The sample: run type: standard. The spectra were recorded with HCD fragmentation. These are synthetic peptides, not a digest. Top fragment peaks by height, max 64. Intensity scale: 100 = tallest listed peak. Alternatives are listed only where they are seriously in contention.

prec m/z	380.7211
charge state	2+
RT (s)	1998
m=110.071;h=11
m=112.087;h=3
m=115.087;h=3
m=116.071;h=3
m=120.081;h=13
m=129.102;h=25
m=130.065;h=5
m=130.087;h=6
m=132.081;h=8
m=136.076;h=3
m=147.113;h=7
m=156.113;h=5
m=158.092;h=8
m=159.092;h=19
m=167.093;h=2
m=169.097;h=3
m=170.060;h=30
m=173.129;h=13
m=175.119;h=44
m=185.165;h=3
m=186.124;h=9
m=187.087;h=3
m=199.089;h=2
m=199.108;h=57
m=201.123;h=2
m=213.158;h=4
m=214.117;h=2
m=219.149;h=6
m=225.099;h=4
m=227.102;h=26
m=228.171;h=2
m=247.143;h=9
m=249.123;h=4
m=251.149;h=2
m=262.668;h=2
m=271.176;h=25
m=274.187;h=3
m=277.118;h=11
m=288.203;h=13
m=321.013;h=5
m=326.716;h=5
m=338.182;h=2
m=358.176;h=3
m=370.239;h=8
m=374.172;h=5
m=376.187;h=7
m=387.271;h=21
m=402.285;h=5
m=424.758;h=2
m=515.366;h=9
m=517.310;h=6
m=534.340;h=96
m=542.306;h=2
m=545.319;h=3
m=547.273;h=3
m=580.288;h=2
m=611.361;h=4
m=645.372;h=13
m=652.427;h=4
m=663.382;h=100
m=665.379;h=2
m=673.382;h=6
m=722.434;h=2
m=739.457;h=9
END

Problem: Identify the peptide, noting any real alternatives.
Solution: PEFVLR (high)

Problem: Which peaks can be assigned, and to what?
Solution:
immonium R-NH3	112.09
immonium F	120.08
y1-NH3	158.09
y1	175.12
int(VL-CO)	185.17
a2	199.11
int(VL)	213.16
int(FV-CO)	219.15
b2	227.10
int(FV)	247.14
int(EF-CO)	249.12
y2-NH3	271.18
int(EF)	277.12
y2	288.20
int(EFV-H2O)	358.18
b3	374.17
int(EFV)	376.19
y3	387.27
y4-NH3	517.31
y4	534.34
y5-H2O	645.37
y5	663.38

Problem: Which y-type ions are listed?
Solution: y1, y2, y3, y4 and y5.

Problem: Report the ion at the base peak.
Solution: m/z 663.382 corresponds to y5, i.e. the last 5 residues (EFVLR), charge 1+.

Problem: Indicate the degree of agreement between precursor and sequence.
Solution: The expected m/z is 380.7212, making the error -0.4 ppm.

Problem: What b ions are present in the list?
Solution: b2 and b3.